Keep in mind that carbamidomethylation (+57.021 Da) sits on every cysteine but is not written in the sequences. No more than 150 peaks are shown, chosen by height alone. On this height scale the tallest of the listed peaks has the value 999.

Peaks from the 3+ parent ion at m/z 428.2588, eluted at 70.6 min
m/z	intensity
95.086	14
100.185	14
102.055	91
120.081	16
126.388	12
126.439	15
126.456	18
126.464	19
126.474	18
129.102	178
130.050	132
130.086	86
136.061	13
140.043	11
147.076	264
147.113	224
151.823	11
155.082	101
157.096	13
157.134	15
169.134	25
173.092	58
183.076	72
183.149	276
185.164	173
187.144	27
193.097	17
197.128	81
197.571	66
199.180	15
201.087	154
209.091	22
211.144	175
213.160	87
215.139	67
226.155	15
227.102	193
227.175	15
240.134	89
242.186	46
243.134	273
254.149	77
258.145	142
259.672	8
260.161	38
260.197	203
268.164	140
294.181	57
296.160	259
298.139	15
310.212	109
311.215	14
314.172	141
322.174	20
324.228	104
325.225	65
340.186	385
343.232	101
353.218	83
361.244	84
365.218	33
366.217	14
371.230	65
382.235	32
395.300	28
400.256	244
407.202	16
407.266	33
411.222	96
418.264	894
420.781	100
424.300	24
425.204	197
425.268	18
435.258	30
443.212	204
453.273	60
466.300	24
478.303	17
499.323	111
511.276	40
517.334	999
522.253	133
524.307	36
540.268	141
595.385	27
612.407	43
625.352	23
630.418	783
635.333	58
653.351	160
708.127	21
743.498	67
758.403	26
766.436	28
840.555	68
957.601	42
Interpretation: EALEPLLVGTLK (secure)
Molecular formula: C59H103N13O18 | Theoretical neutral mass: 1281.7544 Da | Mass error: +0.1 ppm | Protein: Cytochrome b5 heme-binding domain-containing protein (SMACR_06333, A0A8S9A207) | Residues: 67-78 | Taxon: Sordaria macrospora | Residues the ladder does not order: E1-A2
Assignments: a1 102.055, y1-H2O 129.102, y1-NH3 130.086, y1 147.113, internal VG 157.096, a2 173.092, b2-H2O 183.076, internal PL-CO 183.149, internal LV-CO 185.164, internal TL-CO 187.144, internal TL-H2O 197.128, internal LL-CO 199.180, b2 201.087, internal EP-H2O 209.091, internal PL 211.144, internal LV 213.160, internal TL 215.139, internal EP 227.102, internal LL 227.175, internal VGT-H2O 240.134, y2-H2O 242.186, internal LE 243.134, internal VGT 258.145, y2 260.197, b3-H2O 296.160, b3 314.172, internal LEP-H2O 322.174, internal PLL 324.228, internal LEP 340.186, y3-H2O 343.232, y3 361.244, internal LVGT 371.230, y4-H2O 400.256, internal ALEP 411.222, y4 418.264, y8++ 420.781, b4-H2O 425.204, b4 443.212, internal LEPL 453.273, y5-H2O 499.323, y5 517.334, b5-H2O 522.253, b5 540.268, y6-H2O 612.407, a6 625.352, y6 630.418, b6-H2O 635.333, b6 653.351, y7 743.498, b7 766.436, y8 840.555

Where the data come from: The sample comes from Sordaria macrospora. Sample conditions: strain: R19027 (wild type); genotype: wild type; genome: PRJNA391581; material: mycelium; time: 7 days; medium: BMM liquid medium; method: trypsin digestion, pH 8. Protease: trypsin.